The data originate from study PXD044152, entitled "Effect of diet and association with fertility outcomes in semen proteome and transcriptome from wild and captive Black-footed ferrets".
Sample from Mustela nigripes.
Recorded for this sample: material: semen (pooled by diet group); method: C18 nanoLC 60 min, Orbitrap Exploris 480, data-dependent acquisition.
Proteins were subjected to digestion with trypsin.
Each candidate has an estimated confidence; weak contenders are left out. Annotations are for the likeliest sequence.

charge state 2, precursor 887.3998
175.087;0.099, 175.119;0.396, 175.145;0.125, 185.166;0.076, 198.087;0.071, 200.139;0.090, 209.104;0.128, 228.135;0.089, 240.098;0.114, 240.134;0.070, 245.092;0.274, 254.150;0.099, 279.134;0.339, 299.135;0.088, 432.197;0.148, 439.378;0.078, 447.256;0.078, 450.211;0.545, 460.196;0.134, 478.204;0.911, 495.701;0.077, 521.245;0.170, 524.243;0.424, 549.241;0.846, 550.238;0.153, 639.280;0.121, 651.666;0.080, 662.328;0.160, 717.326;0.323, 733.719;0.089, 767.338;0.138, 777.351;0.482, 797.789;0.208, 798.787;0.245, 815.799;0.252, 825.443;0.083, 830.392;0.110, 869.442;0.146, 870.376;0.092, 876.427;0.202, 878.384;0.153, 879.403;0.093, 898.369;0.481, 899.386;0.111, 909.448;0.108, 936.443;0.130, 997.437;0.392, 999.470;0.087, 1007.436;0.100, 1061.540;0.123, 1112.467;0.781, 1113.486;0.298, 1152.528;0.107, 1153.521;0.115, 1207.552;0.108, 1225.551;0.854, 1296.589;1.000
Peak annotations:
mz,ion
175.119,y1
209.104,int HA
240.098,b2
450.211,a4
460.196,b4-H2O
478.204,b4
521.245,a5
524.243,y4
549.241,b5
639.280,y5
662.328,b6
717.326,y12 2+
767.338,y6
777.351,b7
876.427,b8
878.384,prec-H2O 2+
898.369,y7
997.437,y8
1112.467,y9
1207.552,y10-H2O
1225.551,y10
1296.589,y11
Top hit: [Gln->pyro-Glu]-QQTHALDVMQDSFDR, 99%
PTMs: cyclisation to pyroglutamate on the N-terminus | Calculated monoisotopic mass: 1772.7788 Da | Explained intensity: 66% | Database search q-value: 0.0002 | Precursor neutral mass: 1772.785 Da